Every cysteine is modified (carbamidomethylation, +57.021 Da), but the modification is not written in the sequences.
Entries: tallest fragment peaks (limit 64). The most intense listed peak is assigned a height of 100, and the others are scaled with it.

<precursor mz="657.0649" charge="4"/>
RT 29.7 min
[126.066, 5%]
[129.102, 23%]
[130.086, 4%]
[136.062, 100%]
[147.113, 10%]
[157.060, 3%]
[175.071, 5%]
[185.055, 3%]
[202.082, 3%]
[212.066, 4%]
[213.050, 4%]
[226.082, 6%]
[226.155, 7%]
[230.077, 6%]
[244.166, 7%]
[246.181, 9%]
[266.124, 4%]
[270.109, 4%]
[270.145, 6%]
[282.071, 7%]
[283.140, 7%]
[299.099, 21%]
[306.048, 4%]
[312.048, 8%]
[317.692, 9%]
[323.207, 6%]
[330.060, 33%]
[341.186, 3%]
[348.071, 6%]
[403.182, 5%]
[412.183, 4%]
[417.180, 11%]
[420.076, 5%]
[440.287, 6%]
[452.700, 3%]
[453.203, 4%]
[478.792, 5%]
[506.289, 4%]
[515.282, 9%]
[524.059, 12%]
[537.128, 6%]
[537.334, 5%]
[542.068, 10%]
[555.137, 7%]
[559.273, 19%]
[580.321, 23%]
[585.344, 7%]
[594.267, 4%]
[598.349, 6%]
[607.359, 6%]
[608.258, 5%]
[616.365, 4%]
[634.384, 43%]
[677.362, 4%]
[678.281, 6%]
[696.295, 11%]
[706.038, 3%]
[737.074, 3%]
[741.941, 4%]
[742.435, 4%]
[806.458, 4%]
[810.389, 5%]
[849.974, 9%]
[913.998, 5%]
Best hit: NDSLSS(ph)DQSESVRPSPPKPHRPK
Confidence in the match: leaning
Other contenders: NDS(ph)LSSDQSESVRPSPPKPHRPK - doubtful; NDSLS(ph)SDQSESVRPSPPKPHRPK - doubtful
Precursor neutral mass: 2624.230 Da
Matched peaks under the best match: 129.102 is y1-H2O+ | 130.086 is y1-NH3+ | 147.113 is y1+ | 202.082 is a2+ | 212.066 is b2-H2O+ | 213.050 is b2-NH3+ | 226.155 is y2-H2O+ | 230.077 is b2+ | 244.166 is y2+ | 299.099 is b3-H2O+ | 317.692 is y5++ | 323.207 is internal-PPK | 403.182 is internal-DSLS | 412.183 is b4-H2O+ | 478.792 is y8++ | 537.334 is y4+ | 616.365 is internal-PKPHR | 634.384 is y5+ | 741.941 is y13++ | 806.458 is y14++ | 849.974 is y15++ | 913.998 is y16++

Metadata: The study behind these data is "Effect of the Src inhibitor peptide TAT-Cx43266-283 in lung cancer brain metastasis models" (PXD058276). Origin (species): Mus musculus. The study tests whether the Src inhibitor peptide TAT-Cx43266-283 acts against lung cancer brain metastasis, using cancer stem cells from the murine LLC lung cancer line in vitro and as intracranial implants in immunocompetent mice. Phosphoproteomics of cells or brain tumour tissue was used to find signalling pathways changed by the peptide. Conditions of this sample: extract: phosphopeptides (titanium dioxide enrichment). For digestion, trypsin was used. The measurements were made on Q Exactive.